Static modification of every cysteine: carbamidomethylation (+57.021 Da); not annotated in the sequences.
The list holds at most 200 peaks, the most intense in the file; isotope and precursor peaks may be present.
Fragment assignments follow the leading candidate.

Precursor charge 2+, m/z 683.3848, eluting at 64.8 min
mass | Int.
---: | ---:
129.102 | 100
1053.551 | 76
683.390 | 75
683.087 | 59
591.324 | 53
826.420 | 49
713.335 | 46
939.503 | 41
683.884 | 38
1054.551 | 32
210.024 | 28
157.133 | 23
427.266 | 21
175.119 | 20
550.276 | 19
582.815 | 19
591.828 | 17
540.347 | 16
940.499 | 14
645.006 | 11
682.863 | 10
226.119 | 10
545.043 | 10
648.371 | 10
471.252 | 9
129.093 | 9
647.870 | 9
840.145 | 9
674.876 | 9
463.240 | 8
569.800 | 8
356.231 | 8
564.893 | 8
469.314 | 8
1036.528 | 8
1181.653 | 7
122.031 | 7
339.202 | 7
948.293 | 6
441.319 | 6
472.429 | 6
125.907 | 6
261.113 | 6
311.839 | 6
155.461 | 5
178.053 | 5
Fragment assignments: y1 +R at 175.119; y3 +CK at 463.240; y4 +S at 550.276; y5 +Y at 713.335; y6 +L at 826.420; y7 +L at 939.503; y8 +N at 1053.551; y9 +K at 1181.653; y9++ at 591.324; y10++ +L at 647.870; b4 at 427.266; b5 +L at 540.347; y8-NH3 at 1036.528; y9-NH3++ at 582.815; a2 at 157.133; p-NH3++ at 674.876; p++ at 683.390; LKN internal at 356.231; LKNL internal at 469.314; y9++ 13C at 591.828; y10++ 13C at 648.371; y7 13C at 940.499; y8 13C at 1054.551
Likeliest peptide: ALKNLLYSCKR - 99%
Mass error: -3.5 ppm; Bond coverage: 9 of 10; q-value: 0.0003; Measured neutral mass: 1364.755 Da; Order taken from the database: C9-K10

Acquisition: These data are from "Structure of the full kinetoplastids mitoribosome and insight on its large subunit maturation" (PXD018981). Species listed for the study: Leishmania tarentolae and Trypanosoma cruzi cruzi. The sample was digested using trypsin. Acquisition instrument: Q Exactive.